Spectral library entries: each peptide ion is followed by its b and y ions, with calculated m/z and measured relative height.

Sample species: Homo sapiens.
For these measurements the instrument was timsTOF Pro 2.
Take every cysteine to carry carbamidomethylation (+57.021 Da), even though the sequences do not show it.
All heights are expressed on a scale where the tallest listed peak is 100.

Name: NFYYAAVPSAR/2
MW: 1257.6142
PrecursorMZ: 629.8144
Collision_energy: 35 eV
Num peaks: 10
262.119 43 b2
425.182 66 b3
430.241 68 y4
529.309 37 y5
600.346 75 y6
659.282 50 b5
671.383 100 y7
829.388 17 b7
834.447 86 y8
997.510 40 y9

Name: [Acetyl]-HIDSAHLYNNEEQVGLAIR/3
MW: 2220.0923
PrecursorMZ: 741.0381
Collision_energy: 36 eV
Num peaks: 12
472.324 65 y4
529.346 26 y5
628.414 60 y6
733.321 40 b12^2
756.473 100 y7
759.899 48 y13^2
885.515 23 y8
907.463 29 y16^2
964.977 37 y17^2
1014.558 11 y9
1021.519 20 y18^2
1242.644 27 y11

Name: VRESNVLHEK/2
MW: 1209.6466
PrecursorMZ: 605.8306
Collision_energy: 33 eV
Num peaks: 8
413.214 92 y3
526.298 100 y4
586.294 61 b5
685.363 47 b6
798.447 73 b7
826.442 76 y7
935.506 71 b8
1064.548 91 b9

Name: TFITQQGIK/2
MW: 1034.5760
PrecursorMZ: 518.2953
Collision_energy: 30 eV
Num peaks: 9
249.123 14 b2
317.218 16 y3
362.207 22 b3
445.277 19 y4
463.255 16 b4
573.336 19 y5
674.383 50 y6
787.467 100 y7
934.536 17 y8